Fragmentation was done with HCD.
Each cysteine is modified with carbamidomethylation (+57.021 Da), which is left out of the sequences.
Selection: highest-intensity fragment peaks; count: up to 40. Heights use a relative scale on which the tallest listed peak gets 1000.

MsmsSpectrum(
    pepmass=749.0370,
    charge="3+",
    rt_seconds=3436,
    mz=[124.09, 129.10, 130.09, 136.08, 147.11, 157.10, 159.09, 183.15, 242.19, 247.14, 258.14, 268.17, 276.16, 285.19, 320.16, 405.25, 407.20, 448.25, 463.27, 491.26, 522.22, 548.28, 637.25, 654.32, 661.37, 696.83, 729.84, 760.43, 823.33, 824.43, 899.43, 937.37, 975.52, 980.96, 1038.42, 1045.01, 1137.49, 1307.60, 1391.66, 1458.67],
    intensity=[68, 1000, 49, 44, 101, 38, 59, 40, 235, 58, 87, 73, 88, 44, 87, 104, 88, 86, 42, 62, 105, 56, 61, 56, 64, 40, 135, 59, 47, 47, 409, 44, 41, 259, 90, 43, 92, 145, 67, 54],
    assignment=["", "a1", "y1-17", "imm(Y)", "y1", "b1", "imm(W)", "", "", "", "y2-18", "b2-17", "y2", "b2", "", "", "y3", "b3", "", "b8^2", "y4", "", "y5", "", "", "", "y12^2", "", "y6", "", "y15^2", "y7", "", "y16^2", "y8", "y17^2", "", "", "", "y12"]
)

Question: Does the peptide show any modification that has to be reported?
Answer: Yes, the following: carbamylation on the N-terminus.

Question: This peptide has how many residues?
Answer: 18 residues.

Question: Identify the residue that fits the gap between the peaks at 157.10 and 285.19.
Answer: The gap is 128.09, which matches lysine (K), residue mass 128.09.

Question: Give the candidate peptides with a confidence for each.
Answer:
1) [Carbamyl]-LKYPIEHGIITNWDDMEK (99%)